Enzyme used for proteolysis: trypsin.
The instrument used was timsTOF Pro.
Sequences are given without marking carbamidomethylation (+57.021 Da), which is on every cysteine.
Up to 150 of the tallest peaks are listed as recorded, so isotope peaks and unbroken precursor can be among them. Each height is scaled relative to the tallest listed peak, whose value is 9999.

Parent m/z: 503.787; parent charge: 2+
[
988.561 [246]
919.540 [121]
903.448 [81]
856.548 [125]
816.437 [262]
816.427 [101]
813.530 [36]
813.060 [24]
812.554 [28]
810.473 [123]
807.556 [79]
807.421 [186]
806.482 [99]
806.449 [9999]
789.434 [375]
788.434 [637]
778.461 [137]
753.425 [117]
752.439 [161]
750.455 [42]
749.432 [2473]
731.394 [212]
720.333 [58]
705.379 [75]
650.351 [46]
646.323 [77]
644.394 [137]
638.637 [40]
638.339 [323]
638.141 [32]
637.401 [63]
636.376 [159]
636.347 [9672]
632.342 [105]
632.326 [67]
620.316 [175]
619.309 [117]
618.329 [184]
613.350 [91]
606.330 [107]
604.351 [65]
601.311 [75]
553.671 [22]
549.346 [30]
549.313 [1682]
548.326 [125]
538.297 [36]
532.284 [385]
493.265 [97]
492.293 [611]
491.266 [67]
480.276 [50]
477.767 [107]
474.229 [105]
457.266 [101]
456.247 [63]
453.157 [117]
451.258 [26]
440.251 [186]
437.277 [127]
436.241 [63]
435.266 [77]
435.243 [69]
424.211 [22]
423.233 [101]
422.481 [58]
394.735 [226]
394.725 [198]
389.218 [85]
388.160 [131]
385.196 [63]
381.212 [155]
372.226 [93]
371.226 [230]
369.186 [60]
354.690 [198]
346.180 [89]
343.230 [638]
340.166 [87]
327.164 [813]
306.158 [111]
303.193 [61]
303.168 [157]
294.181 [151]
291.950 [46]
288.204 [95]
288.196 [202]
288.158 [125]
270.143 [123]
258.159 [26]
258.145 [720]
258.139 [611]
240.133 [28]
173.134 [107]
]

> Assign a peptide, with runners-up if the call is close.
SLGLSGGFLR [0.99]

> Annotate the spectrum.
240.133 = b3-H2O | 258.145 = b3 | 288.204 = y2 | 371.226 = b4 | 372.226 = b4 iso1 | 394.725 = y8-H2O++ | 435.266 = y3 | 440.251 = b5-H2O | 492.293 = y4 | 532.284 = y5-NH3 | 549.313 = y5 | 618.329 = y6-H2O | 636.347 = y6 | 749.432 = y7 | 788.434 = y8-H2O | 789.434 = y8-H2O iso1 | 806.449 = y8 | 919.540 = y9